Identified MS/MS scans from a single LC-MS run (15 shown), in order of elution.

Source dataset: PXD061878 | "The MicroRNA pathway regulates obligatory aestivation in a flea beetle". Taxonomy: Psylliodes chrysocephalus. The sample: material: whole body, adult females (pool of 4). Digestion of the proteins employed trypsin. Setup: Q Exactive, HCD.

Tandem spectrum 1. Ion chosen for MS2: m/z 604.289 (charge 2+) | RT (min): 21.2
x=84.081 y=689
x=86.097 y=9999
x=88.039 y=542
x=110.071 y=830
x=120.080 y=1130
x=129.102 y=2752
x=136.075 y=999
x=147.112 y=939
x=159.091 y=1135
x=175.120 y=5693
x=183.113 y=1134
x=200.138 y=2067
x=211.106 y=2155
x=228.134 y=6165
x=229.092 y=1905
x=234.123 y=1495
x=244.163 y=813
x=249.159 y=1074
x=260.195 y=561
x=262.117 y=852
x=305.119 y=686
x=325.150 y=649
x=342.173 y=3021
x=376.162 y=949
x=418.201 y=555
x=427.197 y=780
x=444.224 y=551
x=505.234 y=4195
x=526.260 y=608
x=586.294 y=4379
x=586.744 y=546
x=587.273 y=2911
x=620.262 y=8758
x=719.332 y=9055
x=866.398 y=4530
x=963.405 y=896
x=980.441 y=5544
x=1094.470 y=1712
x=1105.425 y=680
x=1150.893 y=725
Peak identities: 86.097 (imm L/I) | 88.039 (imm D) | 120.080 (imm F) | 175.120 (y1) | 200.138 (a2) | 211.106 (b2-17) | 228.134 (b2) | 229.092 (int. NN) | 234.123 (int. NF-28) | 262.117 (int. NF) | 325.150 (b3-17) | 342.173 (b3) | 376.162 (int. NNF) | 418.201 (y3) | 505.234 (y4) | 620.262 (y5) | 719.332 (y6) | 866.398 (y7) | 963.405 (y8-17) | 980.441 (y8) | 1094.470 (y9)
Proposed peptide: INNFVDSNER
ID confidence: confident
Monoisotopic mass: 1206.5629 Da
Cleavages seen: 8 of 9
Protein match: Eukaryotic translation initiation factor 3 subunit C (PSYICH_LOCUS3483, A0A9P0CEL0)

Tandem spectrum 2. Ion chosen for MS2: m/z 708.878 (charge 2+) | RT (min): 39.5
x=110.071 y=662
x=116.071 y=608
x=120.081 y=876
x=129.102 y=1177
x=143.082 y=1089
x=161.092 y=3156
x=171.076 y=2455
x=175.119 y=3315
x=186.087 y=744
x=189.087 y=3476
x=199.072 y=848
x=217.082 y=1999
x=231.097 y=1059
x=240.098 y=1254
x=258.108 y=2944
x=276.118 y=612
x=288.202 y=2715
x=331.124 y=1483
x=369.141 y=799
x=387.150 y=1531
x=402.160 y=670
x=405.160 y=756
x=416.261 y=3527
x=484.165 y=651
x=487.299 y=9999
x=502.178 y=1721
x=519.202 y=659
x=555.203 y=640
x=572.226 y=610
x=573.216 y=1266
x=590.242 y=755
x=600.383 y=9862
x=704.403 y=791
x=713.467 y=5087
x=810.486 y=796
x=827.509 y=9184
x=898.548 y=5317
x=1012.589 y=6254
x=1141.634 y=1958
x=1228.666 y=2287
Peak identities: 161.092 (a2) | 171.076 (b2-18) | 175.119 (y1) | 186.087 (int. NA) | 189.087 (b2) | 199.072 (int. SE-18) | 217.082 (int. SE) | 258.108 (b3-18) | 276.118 (b3) | 288.202 (y2) | 331.124 (int. SEN) | 387.150 (b4-18) | 402.160 (int. SENA) | 405.160 (b4) | 416.261 (y3) | 487.299 (y4) | 502.178 (b5-17) | 519.202 (b5) | 572.226 (b6-18) | 573.216 (b6-17) | 590.242 (b6) | 600.383 (y5) | 713.467 (y6) | 810.486 (y7-17) | 827.509 (y7) | 898.548 (y8) | 1012.589 (y9) | 1141.634 (y10) | 1228.666 (y11)
Proposed peptide: TSSENANLLAQLR
ID confidence: confident
Monoisotopic mass: 1415.7369 Da
Cleavages seen: 11 of 12
Protein match: C-type lectin domain-containing protein (PSYICH_LOCUS6975, A0A9P0CPE6)

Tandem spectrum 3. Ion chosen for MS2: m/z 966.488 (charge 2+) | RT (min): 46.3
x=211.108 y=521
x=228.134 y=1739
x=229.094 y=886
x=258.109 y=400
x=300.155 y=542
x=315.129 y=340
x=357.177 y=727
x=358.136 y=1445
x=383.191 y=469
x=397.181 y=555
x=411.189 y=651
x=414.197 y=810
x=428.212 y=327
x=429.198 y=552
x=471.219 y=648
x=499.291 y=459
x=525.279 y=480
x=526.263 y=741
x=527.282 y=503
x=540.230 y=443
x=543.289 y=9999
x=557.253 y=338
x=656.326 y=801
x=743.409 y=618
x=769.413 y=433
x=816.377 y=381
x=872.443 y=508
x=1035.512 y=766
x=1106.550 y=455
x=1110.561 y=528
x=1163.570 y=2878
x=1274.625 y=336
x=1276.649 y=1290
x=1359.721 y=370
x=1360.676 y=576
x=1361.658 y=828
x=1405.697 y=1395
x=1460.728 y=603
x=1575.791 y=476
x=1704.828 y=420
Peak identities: 211.108 (b2-17) | 228.134 (b2) | 258.109 (int. QE) | 300.155 (int. EGI) | 315.129 (int. QEG) | 357.177 (b3) | 397.181 (int. PGNQ) | 414.197 (b4) | 428.212 (int. QEGI) | 429.198 (int. EGIE) | 499.291 (a5) | 526.263 (y5-17) | 527.282 (b5) | 543.289 (y5) | 656.326 (b6) | 743.409 (y7) | 769.413 (b7) | 872.443 (y8) | 1035.512 (y9) | 1106.550 (y10) | 1163.570 (y11) | 1276.649 (y12) | 1405.697 (y13) | 1575.791 (y15) | 1704.828 (y16)
Proposed peptide: VQEGIEIGAYESIPGNQK
ID confidence: confident
Monoisotopic mass: 1930.9636 Da
Cleavages seen: 11 of 17
Protein match: Uncharacterized protein (PSYICH_LOCUS12329, A0A9P0GIT2)

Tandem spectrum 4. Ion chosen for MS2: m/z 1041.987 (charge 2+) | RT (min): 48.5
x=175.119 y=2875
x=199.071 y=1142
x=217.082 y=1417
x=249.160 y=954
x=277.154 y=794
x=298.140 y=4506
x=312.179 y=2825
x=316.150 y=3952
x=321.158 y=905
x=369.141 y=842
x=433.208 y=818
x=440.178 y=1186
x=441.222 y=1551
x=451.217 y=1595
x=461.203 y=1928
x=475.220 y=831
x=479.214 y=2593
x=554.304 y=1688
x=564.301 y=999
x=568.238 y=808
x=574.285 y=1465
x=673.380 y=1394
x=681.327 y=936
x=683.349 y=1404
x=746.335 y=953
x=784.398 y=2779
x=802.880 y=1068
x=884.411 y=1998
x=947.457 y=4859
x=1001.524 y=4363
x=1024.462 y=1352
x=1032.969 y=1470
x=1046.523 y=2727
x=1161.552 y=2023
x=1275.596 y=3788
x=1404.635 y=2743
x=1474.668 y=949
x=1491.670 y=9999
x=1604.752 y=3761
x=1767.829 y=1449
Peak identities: 175.119 (y1) | 199.071 (b2-18) | 217.082 (b2) | 249.160 (int. YL-28) | 277.154 (int. YL) | 298.140 (b3-18) | 312.179 (y2) | 316.150 (b3) | 441.222 (y3) | 451.217 (a4) | 461.203 (b4-18) | 479.214 (b4) | 554.304 (y4) | 574.285 (b5-18) | 683.349 (y5) | 746.335 (y12^2+) | 784.398 (y6) | 802.880 (y13^2+) | 884.411 (y14^2+) | 947.457 (y7) | 1032.969 (precursor-18^2+) | 1046.523 (y8) | 1161.552 (y9) | 1275.596 (y10) | 1404.635 (y11) | 1491.670 (y12) | 1604.752 (y13) | 1767.829 (y14)
Proposed peptide: ESVYLSENDVYTELEHR
ID confidence: confident
Monoisotopic mass: 2081.9542 Da
Cleavages seen: 15 of 16
Protein match: Uncharacterized protein (PSYICH_LOCUS14928, A0A9P0GMS7)

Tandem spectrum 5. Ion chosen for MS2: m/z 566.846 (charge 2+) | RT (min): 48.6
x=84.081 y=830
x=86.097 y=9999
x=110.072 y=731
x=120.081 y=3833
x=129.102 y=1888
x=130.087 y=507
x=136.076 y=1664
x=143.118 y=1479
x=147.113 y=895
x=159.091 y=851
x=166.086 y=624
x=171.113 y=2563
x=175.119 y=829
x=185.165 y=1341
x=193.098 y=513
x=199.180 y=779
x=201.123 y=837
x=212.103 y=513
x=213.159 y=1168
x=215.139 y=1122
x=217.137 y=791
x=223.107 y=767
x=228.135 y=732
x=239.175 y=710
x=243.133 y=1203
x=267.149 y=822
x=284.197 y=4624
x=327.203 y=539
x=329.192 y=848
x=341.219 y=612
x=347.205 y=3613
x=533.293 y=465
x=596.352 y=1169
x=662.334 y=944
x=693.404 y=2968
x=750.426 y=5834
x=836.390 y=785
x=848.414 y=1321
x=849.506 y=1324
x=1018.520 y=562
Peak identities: 86.097 (imm L/I) | 143.118 (a2) | 171.113 (b2) | 175.119 (y1) | 185.165 (int. LV-28) | 213.159 (int. LV) | 284.197 (b3) | 329.192 (y3) | 347.205 (y7^2+) | 596.352 (y6) | 693.404 (y7) | 750.426 (y8)
Proposed peptide: GILVGPPGLPGR
ID confidence: confident
Monoisotopic mass: 1131.6764 Da
Cleavages seen: 7 of 11
Protein match: Uncharacterized protein (PSYICH_LOCUS14360, A0A9P0GFZ1)

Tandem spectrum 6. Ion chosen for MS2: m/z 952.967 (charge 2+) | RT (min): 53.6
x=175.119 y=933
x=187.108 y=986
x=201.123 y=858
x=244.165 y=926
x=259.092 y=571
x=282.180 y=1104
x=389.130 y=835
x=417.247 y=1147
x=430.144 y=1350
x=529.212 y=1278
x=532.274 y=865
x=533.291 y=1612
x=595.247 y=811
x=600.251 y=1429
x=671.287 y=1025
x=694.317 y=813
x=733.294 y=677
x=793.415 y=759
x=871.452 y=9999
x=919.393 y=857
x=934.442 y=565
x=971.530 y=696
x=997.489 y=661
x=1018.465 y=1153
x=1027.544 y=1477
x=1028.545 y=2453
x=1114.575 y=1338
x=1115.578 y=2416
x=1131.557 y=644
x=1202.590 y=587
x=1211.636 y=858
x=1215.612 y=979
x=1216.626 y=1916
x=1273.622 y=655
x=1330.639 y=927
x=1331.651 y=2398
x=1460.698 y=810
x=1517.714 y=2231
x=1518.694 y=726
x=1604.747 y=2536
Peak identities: 201.123 (a2) | 533.291 (y5) | 595.247 (b5) | 694.317 (b6) | 793.415 (y7) | 997.489 (y9) | 1211.636 (y11)
Proposed peptide: DLNDHVTIGFPYPTTSK
ID confidence: probable
Monoisotopic mass: 1903.9316 Da
Cleavages seen: 5 of 16
Protein match: Ig-like domain-containing protein (PSYICH_LOCUS3602, A0A9P0CGF5)

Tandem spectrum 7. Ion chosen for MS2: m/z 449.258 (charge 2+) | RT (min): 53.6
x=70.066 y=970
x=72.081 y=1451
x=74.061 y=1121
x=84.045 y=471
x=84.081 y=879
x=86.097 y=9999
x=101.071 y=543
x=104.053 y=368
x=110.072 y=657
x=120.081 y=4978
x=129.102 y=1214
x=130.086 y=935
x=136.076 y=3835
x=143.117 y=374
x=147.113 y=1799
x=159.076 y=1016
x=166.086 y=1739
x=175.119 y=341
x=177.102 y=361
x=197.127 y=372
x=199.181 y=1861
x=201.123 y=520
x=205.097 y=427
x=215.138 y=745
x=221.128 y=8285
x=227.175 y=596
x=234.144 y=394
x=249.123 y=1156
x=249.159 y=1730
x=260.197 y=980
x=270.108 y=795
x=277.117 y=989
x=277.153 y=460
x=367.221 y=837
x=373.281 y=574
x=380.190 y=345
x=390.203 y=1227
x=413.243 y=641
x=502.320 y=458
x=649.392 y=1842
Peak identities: 74.061 (a1) | 84.045 (imm E-18) | 84.081 (imm K-17) | 86.097 (imm L/I) | 120.081 (imm F) | 129.102 (y1-18) | 130.086 (y1-17) | 147.113 (y1) | 199.181 (int. LI-28) | 221.128 (a2) | 227.175 (int. LI) | 249.123 (b2) | 260.197 (y2) | 277.117 (int. FE) | 373.281 (y3) | 390.203 (int. FEL) | 502.320 (y4) | 649.392 (y5)
Proposed peptide: TFFELIK
ID confidence: confident
Monoisotopic mass: 896.5008 Da
Cleavages seen: 5 of 6
Protein match: Vitellogenin (PSYICH_LOCUS4178, A0A9P0GBI9)

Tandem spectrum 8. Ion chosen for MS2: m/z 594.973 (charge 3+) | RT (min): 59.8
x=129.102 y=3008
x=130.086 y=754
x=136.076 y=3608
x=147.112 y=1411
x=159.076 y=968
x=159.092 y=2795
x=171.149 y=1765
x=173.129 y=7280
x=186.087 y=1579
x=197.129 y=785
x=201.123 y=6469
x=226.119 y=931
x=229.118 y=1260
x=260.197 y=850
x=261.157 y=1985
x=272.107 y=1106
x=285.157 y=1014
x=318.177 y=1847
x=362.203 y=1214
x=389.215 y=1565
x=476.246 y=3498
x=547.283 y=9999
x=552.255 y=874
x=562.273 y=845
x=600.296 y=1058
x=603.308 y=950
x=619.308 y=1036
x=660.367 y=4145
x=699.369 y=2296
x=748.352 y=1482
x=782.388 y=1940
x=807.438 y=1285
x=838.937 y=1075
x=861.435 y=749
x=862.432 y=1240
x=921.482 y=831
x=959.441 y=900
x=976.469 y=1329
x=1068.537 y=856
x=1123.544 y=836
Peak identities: 129.102 (y1-18) | 130.086 (y1-17) | 136.076 (imm Y) | 147.112 (y1) | 159.076 (int. AS) | 201.123 (a2) | 229.118 (b2) | 261.157 (y2) | 318.177 (y3) | 389.215 (y4) | 476.246 (y5) | 547.283 (y6) | 562.273 (b9^2+) | 600.296 (b5) | 660.367 (y7) | 699.369 (b6) | 807.438 (y8) | 862.432 (b7) | 921.482 (y9) | 959.441 (b8-17) | 976.469 (b8) | 1123.544 (b9)
Proposed peptide: DINKEVYNFLASAGNK
ID confidence: confident
Monoisotopic mass: 1781.8948 Da
Cleavages seen: 12 of 15
Protein match: Aconitate hydratase, mitochondrial (PSYICH_LOCUS15597, A0A9P0GMS2)

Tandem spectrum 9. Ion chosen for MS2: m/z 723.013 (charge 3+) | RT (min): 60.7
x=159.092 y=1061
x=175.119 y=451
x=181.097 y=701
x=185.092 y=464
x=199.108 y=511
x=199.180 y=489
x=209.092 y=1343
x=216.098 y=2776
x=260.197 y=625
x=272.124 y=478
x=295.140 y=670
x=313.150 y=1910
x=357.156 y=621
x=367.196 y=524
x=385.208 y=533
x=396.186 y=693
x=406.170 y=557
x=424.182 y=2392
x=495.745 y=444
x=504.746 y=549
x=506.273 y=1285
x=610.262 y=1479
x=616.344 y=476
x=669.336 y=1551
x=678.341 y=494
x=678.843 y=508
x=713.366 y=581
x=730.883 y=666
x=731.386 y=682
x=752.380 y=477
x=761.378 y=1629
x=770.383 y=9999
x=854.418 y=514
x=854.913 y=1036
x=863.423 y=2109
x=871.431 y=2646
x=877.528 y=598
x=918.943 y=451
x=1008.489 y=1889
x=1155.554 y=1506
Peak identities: 159.092 (imm W) | 175.119 (y1) | 185.092 (int. PS) | 199.108 (a2) | 209.092 (b2-18) | 216.098 (int. SQ) | 272.124 (int. PSS) | 295.140 (int. PSQ-18) | 313.150 (int. PSQ) | 385.208 (int. PSSI) | 424.182 (b4-18) | 495.745 (y8-18^2+) | 504.746 (y8^2+) | 506.273 (y4) | 610.262 (b5-18) | 669.336 (y5) | 678.341 (y11^2+) | 678.843 (y11^2+ M+1) | 752.380 (y6-18) | 761.378 (y13-18^2+) | 770.383 (y6) | 854.913 (y14-17^2+) | 863.423 (y14^2+) | 871.431 (y7) | 918.943 (y15-17^2+) | 1008.489 (y8) | 1155.554 (y9)
Proposed peptide: EPSQWPSSIFHTTYPFSR
ID confidence: confident
Monoisotopic mass: 2166.0171 Da
Cleavages seen: 9 of 17
Protein match: Myofilin (PSYICH_LOCUS15409, A0A9P0D7X3)

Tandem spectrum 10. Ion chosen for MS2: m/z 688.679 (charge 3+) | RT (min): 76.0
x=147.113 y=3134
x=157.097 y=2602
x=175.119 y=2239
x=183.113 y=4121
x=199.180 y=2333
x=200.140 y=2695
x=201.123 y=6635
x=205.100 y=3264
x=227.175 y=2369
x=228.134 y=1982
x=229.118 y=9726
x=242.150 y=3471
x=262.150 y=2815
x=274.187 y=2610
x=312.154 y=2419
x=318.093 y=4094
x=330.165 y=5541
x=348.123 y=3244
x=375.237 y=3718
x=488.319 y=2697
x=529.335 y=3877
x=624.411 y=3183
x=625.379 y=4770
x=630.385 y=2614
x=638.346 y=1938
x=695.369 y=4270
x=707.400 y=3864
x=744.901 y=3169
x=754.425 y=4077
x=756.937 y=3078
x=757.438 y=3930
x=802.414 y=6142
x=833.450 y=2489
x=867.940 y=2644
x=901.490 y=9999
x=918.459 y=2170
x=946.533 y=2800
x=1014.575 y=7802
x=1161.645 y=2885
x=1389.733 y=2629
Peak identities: 175.119 (y1) | 199.180 (int. II-28) | 201.123 (a2) | 227.175 (int. II) | 229.118 (b2) | 262.150 (y2) | 312.154 (b3-18) | 330.165 (b3) | 348.123 (int. DTM) | 375.237 (y3) | 488.319 (y4) | 625.379 (y5) | 638.346 (y10^2+) | 695.369 (y11^2+) | 744.901 (y12^2+) | 754.425 (y6) | 802.414 (y13^2+) | 867.940 (y14^2+) | 901.490 (y7) | 918.459 (y15^2+) | 1014.575 (y8) | 1161.645 (y9) | 1389.733 (y11)
Proposed peptide: LDTMDVNNFLFEHIISR
ID confidence: confident
Monoisotopic mass: 2063.0146 Da
Cleavages seen: 15 of 16
Protein match: Ubiquitin carboxyl-terminal hydrolase 47 (PSYICH_LOCUS417, A0A9P0G1X7)

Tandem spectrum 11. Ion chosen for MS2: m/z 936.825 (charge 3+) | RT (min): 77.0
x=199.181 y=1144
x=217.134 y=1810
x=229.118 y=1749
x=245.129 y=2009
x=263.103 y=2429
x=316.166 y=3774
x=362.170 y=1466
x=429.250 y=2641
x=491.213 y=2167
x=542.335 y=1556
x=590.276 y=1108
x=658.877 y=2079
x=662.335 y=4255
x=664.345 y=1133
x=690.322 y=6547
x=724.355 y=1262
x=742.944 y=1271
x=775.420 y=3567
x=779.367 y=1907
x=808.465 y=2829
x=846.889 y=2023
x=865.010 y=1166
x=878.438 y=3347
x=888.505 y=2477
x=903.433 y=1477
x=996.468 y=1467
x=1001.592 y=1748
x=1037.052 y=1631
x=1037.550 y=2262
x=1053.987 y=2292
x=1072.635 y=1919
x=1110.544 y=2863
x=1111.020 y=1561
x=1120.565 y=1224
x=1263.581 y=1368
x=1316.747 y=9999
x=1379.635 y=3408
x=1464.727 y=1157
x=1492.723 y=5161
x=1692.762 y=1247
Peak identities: 199.181 (a2) | 217.134 (int. PF-28) | 245.129 (int. PF) | 316.166 (int. PFA) | 429.250 (int. IPFA) | 542.335 (int. PFALI) | 658.877 (y12^2+) | 662.335 (y6) | 690.322 (b12^2+) | 775.420 (y7) | 888.505 (y8) | 1001.592 (y9) | 1072.635 (y10) | 1316.747 (y12) | 1379.635 (b12) | 1464.727 (a13) | 1492.723 (b13)
Proposed peptide: LLAQLQHC[Carbamidomethyl]EDNGIPFALILGESEIK
ID confidence: probable
Monoisotopic mass: 2807.4528 Da
Cleavages seen: 7 of 24
Protein match: histidine--tRNA ligase (PSYICH_LOCUS8868, A0A9P0CZA0)

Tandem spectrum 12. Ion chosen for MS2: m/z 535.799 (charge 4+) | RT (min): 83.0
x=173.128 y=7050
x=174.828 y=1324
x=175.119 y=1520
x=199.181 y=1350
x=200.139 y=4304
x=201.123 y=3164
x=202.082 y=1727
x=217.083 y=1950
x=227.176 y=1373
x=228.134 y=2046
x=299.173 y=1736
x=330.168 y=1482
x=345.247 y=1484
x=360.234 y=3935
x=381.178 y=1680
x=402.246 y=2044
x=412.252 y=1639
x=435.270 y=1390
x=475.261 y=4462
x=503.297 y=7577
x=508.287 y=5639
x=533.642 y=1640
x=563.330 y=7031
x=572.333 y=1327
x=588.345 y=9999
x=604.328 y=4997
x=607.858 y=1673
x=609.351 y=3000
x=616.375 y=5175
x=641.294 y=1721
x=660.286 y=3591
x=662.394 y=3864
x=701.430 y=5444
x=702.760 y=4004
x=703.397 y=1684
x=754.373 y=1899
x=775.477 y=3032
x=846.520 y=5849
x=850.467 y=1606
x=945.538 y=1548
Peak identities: 202.082 (b2) | 330.168 (int. LTD) | 360.234 (y3) | 475.261 (y4) | 563.330 (y10-18^2+) | 588.345 (y5) | 607.858 (y11^2+) | 701.430 (y6)
Proposed peptide: NSLLDHFVALTDLLLDGRK
ID confidence: probable
Monoisotopic mass: 2139.1688 Da
Cleavages seen: 6 of 18
Protein match: Nucleoporin Nup133/Nup155-like N-terminal domain-containing protein (PSYICH_LOCUS14830, A0A9P0GI77)

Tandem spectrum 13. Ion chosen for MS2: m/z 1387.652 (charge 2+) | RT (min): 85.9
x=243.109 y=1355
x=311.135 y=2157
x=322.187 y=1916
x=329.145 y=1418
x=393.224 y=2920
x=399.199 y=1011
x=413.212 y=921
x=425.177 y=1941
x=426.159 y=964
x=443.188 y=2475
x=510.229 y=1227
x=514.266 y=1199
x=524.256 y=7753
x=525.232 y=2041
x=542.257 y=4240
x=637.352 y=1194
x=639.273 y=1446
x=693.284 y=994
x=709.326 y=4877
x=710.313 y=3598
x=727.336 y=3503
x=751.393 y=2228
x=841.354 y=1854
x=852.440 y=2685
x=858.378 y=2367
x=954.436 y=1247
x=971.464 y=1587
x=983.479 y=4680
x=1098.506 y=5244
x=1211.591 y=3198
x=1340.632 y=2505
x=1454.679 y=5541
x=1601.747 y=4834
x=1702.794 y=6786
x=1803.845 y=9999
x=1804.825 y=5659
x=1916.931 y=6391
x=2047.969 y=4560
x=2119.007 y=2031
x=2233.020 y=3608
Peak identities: 243.109 (int. QN) | 311.135 (b3-18) | 322.187 (y2) | 329.145 (b3) | 393.224 (y3) | 399.199 (int. NVNA) | 413.212 (int. AQNV) | 425.177 (b4-18) | 426.159 (b4-17) | 443.188 (b4) | 514.266 (a5) | 525.232 (b5-17) | 542.257 (b5) | 637.352 (y5) | 639.273 (b6-17) | 709.326 (b7-18) | 710.313 (b7-17) | 727.336 (b7) | 751.393 (y6) | 841.354 (b8-17) | 852.440 (y7) | 858.378 (b8) | 954.436 (b9-17) | 971.464 (b9) | 983.479 (y8) | 1098.506 (y9) | 1211.591 (y10) | 1340.632 (y11) | 1454.679 (y12) | 1601.747 (y13) | 1702.794 (y14) | 1803.845 (y15) | 1916.931 (y16) | 2047.969 (y17) | 2119.007 (y18)
Proposed peptide: EAQNVNAMLTTFNEIDMTNIMAFR
ID confidence: confident
Monoisotopic mass: 2773.2874 Da
Cleavages seen: 19 of 23
Protein match: Dihydrolipoyllysine-residue succinyltransferase component of 2-oxoglutarate dehydrogenase complex, mitochondrial (PSYICH_LOCUS15619, A0A9P0DBL7)

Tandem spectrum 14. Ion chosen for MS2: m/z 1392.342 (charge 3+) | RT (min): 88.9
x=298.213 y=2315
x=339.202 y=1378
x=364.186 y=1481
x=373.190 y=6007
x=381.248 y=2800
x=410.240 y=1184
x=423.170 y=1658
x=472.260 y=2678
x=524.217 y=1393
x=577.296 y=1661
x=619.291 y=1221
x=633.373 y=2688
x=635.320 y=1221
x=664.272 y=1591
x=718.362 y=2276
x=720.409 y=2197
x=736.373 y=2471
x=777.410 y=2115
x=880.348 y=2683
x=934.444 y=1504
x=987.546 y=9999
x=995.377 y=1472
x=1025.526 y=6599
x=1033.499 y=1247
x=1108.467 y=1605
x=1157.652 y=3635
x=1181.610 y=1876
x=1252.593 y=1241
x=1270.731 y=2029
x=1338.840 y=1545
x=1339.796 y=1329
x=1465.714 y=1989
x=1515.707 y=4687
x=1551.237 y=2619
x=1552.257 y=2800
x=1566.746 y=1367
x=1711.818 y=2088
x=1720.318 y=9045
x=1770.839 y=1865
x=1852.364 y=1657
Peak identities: 339.202 (int. PQL) | 364.186 (int. VYT) | 373.190 (b3) | 381.248 (int. PIAV) | 410.240 (int. PQLA) | 423.170 (int. C[Carbamidomethyl]VY) | 472.260 (b4) | 524.217 (int. C[Carbamidomethyl]VYT) | 635.320 (b5) | 664.272 (y6) | 718.362 (b6-18) | 736.373 (b6) | 880.348 (y8) | 995.377 (y9) | 1108.467 (y10) | 1515.707 (y27^2+) | 1551.237 (y28^2+) | 1711.818 (y31-17^2+) | 1720.318 (y31^2+) | 1770.839 (y32^2+) | 1852.364 (y33^2+)
Proposed peptide: LVC[Carbamidomethyl]VYTPQLAPIAVEIC[Carbamidomethyl]QHLATTFNQVLDTDEGSDEK
ID confidence: probable
Monoisotopic mass: 4174.0239 Da
Cleavages seen: 10 of 36
Protein match: Importin N-terminal domain-containing protein (PSYICH_LOCUS637, A0A9P0G7Q8)

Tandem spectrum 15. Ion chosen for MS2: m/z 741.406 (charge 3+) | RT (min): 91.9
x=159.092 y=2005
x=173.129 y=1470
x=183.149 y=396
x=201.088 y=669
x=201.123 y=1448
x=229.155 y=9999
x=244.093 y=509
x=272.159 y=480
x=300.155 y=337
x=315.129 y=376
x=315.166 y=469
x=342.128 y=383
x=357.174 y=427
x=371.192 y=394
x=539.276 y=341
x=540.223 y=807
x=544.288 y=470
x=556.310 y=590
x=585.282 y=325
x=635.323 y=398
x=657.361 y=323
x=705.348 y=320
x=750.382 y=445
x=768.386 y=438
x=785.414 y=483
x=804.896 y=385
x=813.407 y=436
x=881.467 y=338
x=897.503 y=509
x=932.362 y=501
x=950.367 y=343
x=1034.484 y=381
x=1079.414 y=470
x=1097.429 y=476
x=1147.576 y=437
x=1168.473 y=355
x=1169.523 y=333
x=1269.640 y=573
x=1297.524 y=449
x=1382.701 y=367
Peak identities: 173.129 (a2) | 201.123 (b2) | 229.155 (y2) | 244.093 (int. QD) | 300.155 (int. DAL) | 315.129 (int. QDA) | 315.166 (b3) | 357.174 (int. LQD) | 371.192 (int. QEL) | 556.310 (b5) | 657.361 (b6) | 768.386 (b7-17) | 785.414 (b7) | 881.467 (b8-17) | 1269.640 (b11)
Proposed peptide: LSNLQTQLNQELQDALAIPI
ID confidence: probable
Monoisotopic mass: 2221.1954 Da
Cleavages seen: 7 of 19
Protein match: DNA-directed RNA polymerase II subunit RPB3 (PSYICH_LOCUS1208, A0A9P0G1Z0)